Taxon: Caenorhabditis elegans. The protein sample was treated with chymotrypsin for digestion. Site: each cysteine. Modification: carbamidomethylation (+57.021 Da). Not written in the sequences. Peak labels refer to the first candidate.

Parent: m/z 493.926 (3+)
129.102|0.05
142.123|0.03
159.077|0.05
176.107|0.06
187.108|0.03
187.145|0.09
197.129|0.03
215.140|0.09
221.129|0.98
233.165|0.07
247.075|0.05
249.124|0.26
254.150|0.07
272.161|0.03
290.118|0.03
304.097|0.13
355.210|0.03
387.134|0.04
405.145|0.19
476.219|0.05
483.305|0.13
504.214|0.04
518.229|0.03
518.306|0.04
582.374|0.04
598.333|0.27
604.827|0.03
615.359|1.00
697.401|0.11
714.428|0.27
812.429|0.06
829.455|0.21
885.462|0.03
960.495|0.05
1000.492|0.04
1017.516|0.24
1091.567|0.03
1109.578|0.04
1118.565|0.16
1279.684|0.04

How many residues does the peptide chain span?
Peptide length = 13 residues.

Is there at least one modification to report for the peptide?
No, nothing to report.

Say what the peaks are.
  518.306 y4+
  615.359 y5+
  714.428 y6+
  829.455 y7+
  960.495 y8+
  1017.516 y9+
  1118.565 y10+
  249.124 b2+
  598.333 y5-NH3+
  697.401 y6-NH3+
  812.429 y7-NH3+
  1000.492 y9-NH3+
  221.129 a2+
  159.077 TG internal
  187.145 IT-CO internal
  197.129 VP internal
  215.140 IT internal
  247.075 MD internal
  254.150 ITG-H2O internal
  272.161 ITG internal
  290.118 TGM internal
  304.097 GMD internal
  355.210 PTR internal
  405.145 TGMD internal
  483.305 PTRK internal

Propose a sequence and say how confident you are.
- TFITGMDVPTRKN, probability 0.99

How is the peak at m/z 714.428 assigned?
m/z 714.428 = y6+; the last 6 residues (VPTRKN), charge 1+.

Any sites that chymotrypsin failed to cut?
The enzyme failed to cut after F2, giving a count of 1.